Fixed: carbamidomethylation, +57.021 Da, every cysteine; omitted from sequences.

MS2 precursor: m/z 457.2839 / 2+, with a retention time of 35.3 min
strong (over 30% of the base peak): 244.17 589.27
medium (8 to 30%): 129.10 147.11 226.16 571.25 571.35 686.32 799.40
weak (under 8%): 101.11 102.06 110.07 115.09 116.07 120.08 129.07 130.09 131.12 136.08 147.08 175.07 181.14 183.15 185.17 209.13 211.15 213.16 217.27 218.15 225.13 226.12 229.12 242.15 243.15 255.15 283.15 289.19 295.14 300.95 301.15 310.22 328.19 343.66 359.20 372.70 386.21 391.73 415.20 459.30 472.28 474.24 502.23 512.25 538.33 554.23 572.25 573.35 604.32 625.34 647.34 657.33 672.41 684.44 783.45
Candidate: IQVNGLAAK
Est. probability: 90%
Modifications: none; Elemental formula: C40H72N12O12; Calculated mass: 912.5393 Da; Precursor error: +15.3 ppm; Intensity explained: 17%; Precursor neutral mass: 912.553 Da; Order not fixed by the main ion series: I1-Q2, G5-L6
Explained peaks: immonium K 101.11; y1-H2O 129.10; y1-NH3 130.09; y1 147.11; y2 218.15; b2-NH3 225.13; b2 242.15; y3 289.19; y5 459.30; y6 573.35; y7 672.41; y8-NH3 783.45

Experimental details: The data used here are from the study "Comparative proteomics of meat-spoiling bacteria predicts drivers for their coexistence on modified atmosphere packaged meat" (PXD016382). Proteins were proteolysed with trypsin. The mass spectrometer used was Q Exactive HF-X, with HCD as the fragmentation method.